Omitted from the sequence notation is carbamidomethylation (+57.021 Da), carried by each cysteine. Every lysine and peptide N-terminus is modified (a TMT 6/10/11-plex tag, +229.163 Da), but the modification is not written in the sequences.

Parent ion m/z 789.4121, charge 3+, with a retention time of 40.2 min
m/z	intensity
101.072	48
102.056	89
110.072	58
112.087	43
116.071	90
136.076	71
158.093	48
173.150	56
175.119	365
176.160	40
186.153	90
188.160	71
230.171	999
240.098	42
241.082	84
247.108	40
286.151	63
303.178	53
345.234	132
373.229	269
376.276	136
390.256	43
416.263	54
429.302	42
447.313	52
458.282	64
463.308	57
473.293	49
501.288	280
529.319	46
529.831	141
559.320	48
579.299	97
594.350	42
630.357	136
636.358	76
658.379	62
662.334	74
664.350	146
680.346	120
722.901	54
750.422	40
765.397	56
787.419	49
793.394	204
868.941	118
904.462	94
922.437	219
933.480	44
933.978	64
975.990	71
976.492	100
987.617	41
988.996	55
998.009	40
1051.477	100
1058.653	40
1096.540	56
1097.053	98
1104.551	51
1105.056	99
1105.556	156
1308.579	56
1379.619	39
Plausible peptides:
#1 E(+14.02)QYEEEQEAKAE(+14.02)LQR (prob. 90%)
Monoisotopic mass: 2365.2167 Da; Precursor error: -0.9 ppm; Intensity explained: 72%
Fragment ions:
Q immonium 101.07
E immonium 102.06
R-NH3 immonium 112.09
Y immonium 136.08
y1-NH3 158.09
y1 175.12
intact tag 230.17
y2-NH3 286.15
y2 303.18
a1 345.23
b1 373.23
y3 416.26
internal AK 429.30
a2 473.29
b2 501.29
y7^2 529.83
y4 559.32
y8^2 594.35
y5 630.36
a3 636.36
y9^2 658.38
b3 664.35
y10^2 722.90
a4 765.40
y11^2 787.42
b4 793.39
b10^2 868.94
b11^2 904.46
b5 922.44
y13^2 933.48
y13^2 M+1 933.98
b12^2 975.99
b12^2 M+1 976.49
y6 987.62
y14-NH3^2 989.00
b6 1051.48
y7 1058.65
b8 1308.58
b9 1379.62

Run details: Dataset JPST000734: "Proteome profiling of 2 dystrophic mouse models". Origin (species): Mus musculus. Experimental condition: strain: C57BL/6 background; material: tibialis anterior muscle; health: mixed: healthy and Duchenne muscular dystrophy models; time: 16 weeks of age; multiplexed genotypes: wild type, mdx, mdx52 (3 mice each); fraction: IEF fraction 55. The enzyme used for digestion was trypsin. Recorded with HCD fragmentation (instrument: Q Exactive).